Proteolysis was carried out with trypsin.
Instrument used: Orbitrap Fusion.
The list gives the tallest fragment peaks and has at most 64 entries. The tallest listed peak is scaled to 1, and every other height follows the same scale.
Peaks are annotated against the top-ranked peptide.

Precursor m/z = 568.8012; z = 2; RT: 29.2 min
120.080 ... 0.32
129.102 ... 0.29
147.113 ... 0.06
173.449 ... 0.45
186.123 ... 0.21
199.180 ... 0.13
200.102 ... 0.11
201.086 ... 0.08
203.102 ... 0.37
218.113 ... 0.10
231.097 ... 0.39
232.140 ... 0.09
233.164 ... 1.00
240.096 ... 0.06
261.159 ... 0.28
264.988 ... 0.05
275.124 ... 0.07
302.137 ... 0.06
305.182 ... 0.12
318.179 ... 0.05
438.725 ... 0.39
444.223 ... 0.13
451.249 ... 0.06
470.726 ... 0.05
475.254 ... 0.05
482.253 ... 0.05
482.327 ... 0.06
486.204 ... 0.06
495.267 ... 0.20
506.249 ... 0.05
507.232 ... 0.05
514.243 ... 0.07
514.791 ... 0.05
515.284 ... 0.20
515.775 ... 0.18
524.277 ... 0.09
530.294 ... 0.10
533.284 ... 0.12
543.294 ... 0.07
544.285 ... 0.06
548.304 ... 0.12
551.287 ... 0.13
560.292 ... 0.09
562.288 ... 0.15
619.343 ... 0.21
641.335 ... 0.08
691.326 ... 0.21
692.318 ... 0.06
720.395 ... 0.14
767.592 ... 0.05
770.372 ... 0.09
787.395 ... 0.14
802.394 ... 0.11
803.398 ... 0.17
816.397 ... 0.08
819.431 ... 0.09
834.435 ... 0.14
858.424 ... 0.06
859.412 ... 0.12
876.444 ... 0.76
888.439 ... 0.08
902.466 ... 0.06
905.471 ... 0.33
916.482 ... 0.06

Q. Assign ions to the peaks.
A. {"218.11": "y2", "475.25": "y4", "562.29": "y5", "691.33": "y6", "819.43": "y7", "876.44": "y8", "438.73": "y8++", "495.27": "y9++", "261.16": "b2", "318.18": "b3", "524.28": "b9++", "200.10": "y2-H2O", "201.09": "y2-NH3", "802.39": "y7-NH3", "858.42": "y8-H2O", "859.41": "y8-NH3", "902.47": "b8-NH3", "451.25": "b8-H2O++", "233.16": "a2", "560.29": "precursor-NH3++", "186.12": "internal GK", "120.08": "imm(F)"}

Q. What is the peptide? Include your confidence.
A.
1. FIGKESKEQA [very strong, 99%]
Probable co-eluting peptide: TEANTASGVTGK, 2+, precursor 568.28. Ions: y1 147.11, b2 231.10, b3 302.14, y3 305.18, y6 548.30, y7 619.34, y9 834.44, y10 905.47